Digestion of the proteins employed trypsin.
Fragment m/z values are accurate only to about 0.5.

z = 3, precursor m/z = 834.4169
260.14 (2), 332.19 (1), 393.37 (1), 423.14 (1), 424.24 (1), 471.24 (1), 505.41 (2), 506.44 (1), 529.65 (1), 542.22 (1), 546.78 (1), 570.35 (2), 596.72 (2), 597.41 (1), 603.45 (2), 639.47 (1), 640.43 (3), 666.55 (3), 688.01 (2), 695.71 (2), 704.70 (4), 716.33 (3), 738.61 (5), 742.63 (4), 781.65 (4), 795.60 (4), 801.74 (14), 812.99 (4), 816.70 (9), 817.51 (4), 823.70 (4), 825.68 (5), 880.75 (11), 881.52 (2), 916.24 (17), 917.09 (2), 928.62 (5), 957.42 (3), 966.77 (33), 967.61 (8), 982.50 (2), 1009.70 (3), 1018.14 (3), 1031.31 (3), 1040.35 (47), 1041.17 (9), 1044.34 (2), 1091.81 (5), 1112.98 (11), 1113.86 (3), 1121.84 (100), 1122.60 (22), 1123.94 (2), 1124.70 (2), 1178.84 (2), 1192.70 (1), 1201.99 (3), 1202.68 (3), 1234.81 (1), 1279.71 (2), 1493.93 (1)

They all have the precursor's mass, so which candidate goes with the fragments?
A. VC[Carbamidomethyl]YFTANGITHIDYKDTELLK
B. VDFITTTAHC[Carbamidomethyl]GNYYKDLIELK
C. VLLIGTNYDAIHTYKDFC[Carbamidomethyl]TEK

A, VC[Carbamidomethyl]YFTANGITHIDYKDTELLK. Ion types: b and y; matched: 18 for A, 3 for B and 4 for C.

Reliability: 99%
Assigned peaks: 1009.70 [y8], 823.70 [y14^2+], 880.75 [y15^2+ +N], 916.24 [y16^2+ +A], 966.77 [y17^2+ +T], 1040.35 [y18^2+ +F], 801.74 [y20^3+ +C[Carbamidomethyl]Y], 1121.84 [y19^2+ or b19^2+]